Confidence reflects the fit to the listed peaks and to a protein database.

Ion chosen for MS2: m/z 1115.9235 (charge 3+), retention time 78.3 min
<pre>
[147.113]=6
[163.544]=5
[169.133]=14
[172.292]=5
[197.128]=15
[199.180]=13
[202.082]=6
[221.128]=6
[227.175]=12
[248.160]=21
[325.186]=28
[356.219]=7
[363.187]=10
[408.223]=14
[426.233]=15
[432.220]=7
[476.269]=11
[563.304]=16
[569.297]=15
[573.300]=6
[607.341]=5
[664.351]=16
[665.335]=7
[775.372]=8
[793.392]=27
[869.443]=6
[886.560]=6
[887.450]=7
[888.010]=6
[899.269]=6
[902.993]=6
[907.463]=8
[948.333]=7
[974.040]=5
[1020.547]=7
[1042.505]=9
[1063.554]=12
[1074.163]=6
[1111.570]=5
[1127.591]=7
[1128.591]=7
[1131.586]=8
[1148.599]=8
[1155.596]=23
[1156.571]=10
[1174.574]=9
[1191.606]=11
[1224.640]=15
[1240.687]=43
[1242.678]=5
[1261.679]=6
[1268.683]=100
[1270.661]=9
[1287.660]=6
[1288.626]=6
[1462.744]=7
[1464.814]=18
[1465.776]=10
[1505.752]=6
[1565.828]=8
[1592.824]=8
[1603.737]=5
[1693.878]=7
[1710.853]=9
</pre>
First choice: LLEGEENRITIPVQTFSNLQIR[Deamidated]ETSLDTK
Est. probability: 65%
Next best: LLEGEENRITIPVQTFSNLQ[Deamidated]IRETSLDTK [20%]; LLEGEENRITIPVQTFSN[Deamidated]LQIRETSLDTK [5%]
Same sequence; the site is what is uncertain.
Measured neutral mass: 3344.749 Da
Annotated peaks (top candidate): {"y1": 147.11, "PV-CO internal": 169.13, "PV internal": 197.13, "a2": 199.18, "SN internal": 202.08, "b2": 227.18, "y2": 248.16, "PVQ internal": 325.19, "b3": 356.22, "y3": 363.19, "PVQT internal": 426.23, "y4": 476.27, "y5": 563.30, "b10-H2O++": 569.30, "PVQTF internal": 573.30, "y6": 664.35, "y7-H2O": 775.37, "y7": 793.39, "y9": 1063.55, "b10": 1155.60, "y10": 1191.61, "a11": 1240.69, "b11": 1268.68, "y11-NH3": 1287.66, "b13": 1464.81}

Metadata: Sample origin: Homo sapiens. Sample details: clinical group: histologically normal; time: adult; material: spinal cord; extract: basic reversed-phase peptide fractionation; method: basic reversed-phase fractionation, LTQ Orbitrap Elite; fraction: 20. Digestion was done with trypsin. Tandem mass spectra were obtained by HCD.